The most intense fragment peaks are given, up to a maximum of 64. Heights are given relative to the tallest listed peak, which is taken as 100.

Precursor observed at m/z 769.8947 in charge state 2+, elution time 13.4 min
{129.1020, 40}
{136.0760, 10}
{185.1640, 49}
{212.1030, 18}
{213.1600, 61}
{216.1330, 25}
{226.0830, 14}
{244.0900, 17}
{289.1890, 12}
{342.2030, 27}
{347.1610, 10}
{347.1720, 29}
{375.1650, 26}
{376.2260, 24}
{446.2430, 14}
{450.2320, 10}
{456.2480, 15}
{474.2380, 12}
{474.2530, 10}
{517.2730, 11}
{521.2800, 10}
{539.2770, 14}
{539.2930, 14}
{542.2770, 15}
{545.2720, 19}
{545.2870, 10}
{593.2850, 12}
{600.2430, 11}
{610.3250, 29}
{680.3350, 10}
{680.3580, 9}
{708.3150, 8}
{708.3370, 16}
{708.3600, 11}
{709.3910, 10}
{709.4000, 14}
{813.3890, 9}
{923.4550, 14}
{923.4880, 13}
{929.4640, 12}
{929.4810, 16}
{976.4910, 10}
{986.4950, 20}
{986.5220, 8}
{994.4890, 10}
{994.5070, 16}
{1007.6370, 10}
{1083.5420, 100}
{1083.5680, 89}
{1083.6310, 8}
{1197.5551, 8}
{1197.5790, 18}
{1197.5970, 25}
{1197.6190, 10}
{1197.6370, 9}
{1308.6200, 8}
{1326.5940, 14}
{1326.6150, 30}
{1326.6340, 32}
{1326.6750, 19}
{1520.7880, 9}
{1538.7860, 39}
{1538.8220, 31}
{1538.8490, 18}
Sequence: LVENPGGYVAYSKAA (99%)
Mods: none | Molecular formula: C70H107N17O22 | Error: -1.8 ppm | Intensity explained: 49% | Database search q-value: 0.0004 | Taxon: Homo sapiens | Measured neutral mass: 1537.775 Da
Identified fragments:
{129.1020, 40} = ?
{136.0760, 10} = imm Y
{185.1640, 49} = a2
{212.1030, 18} = int. PGG
{213.1600, 61} = b2
{216.1330, 25} = ?
{226.0830, 14} = ?
{244.0900, 17} = ?
{289.1890, 12} = y3
{342.2030, 27} = b3
{347.1610, 10} = ?
{347.1720, 29} = ?
{375.1650, 26} = int. PGGY
{376.2260, 24} = y4
{446.2430, 14} = ?
{450.2320, 10} = ?
{456.2480, 15} = b4
{474.2380, 12} = int. PGGYV
{474.2530, 10} = ?
{517.2730, 11} = ?
{521.2800, 10} = y5-H2O
{539.2770, 14} = y5
{539.2930, 14} = ?
{542.2770, 15} = y11^2
{545.2720, 19} = int. PGGYVA
{545.2870, 10} = ?
{593.2850, 12} = b6-NH3
{600.2430, 11} = ?
{610.3250, 29} = b6
{680.3350, 10} = ?
{680.3580, 9} = ?
{708.3150, 8} = ?
{708.3370, 16} = ?
{708.3600, 11} = ?
{709.3910, 10} = y7
{709.4000, 14} = ?
{813.3890, 9} = b8-NH3
{923.4550, 14} = ?
{923.4880, 13} = ?
{929.4640, 12} = ?
{929.4810, 16} = b9
{976.4910, 10} = ?
{986.4950, 20} = y10
{986.5220, 8} = ?
{994.4890, 10} = ?
{994.5070, 16} = ?
{1007.6370, 10} = ?
{1083.5420, 100} = y11
{1083.5680, 89} = ?
{1083.6310, 8} = ?
{1197.5551, 8} = ?
{1197.5790, 18} = ?
{1197.5970, 25} = y12
{1197.6190, 10} = ?
{1197.6370, 9} = ?
{1308.6200, 8} = y13-H2O
{1326.5940, 14} = ?
{1326.6150, 30} = ?
{1326.6340, 32} = y13
{1326.6750, 19} = ?
{1520.7880, 9} = ?
{1538.7860, 39} = parent
{1538.8220, 31} = ?
{1538.8490, 18} = ?

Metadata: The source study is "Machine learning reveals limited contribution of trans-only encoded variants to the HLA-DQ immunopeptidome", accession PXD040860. The material is from Homo sapiens. Sample conditions: run type: fraction series; strain: IHW09090; material: HLA-homozygous B lymphoblastoid cells; medium: RPMI with 15% fetal bovine serum and sodium pyruvate; extract: HLA-DQ-bound peptides (SPVL3 antibody affinity eluate); fraction: RP-HPLC fraction 20. These peptides were analyzed without prior protease digestion. Recorded on TripleTOF 5600.